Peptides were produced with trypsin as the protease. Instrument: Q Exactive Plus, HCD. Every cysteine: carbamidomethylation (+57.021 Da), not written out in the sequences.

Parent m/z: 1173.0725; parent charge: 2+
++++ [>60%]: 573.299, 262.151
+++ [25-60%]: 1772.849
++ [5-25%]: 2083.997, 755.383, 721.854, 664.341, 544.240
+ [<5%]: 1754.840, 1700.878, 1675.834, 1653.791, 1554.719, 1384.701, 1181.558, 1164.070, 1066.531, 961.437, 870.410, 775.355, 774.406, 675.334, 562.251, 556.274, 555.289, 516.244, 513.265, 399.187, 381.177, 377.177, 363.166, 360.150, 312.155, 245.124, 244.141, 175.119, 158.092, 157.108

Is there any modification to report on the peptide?
Yes, it carries cyclisation to pyroglutamate on the N-terminus.

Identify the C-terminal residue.
Arginine [R].

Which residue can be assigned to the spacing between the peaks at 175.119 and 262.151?
The distance between the peaks is 87.032, which fits the residue mass of serine (S), 87.032.

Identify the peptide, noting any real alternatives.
{"(pyro)-QISSYIVEDRPIWSDPVDSR": "99%"}

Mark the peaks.
y1-H2O: 157.108
y1-NH3: 158.092
y1: 175.119
y2-H2O: 244.141
y2-NH3: 245.124
y2: 262.151
b3: 312.155
y3-NH3: 360.150
y3: 377.177
b4-H2O: 381.177
b4: 399.187
b5-H2O: 544.240
y5-H2O: 555.289
y5-NH3: 556.274
b5: 562.251
y5: 573.299
y11^2+: 664.341
b6: 675.334
y12^2+: 721.854
b7: 774.406
y7: 775.355
y8: 961.437
prec-H2O^2+: 1164.070
b12: 1384.701
y13-NH3: 1554.719
y14-NH3: 1653.791
b15-H2O: 1754.840
b15: 1772.849
b18: 2083.997

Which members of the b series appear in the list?
b3, b4, b5, b6, b7, b12, b15 and b18.

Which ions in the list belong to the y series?
y1, y2, y3, y5, y7, y8, y11 and y12.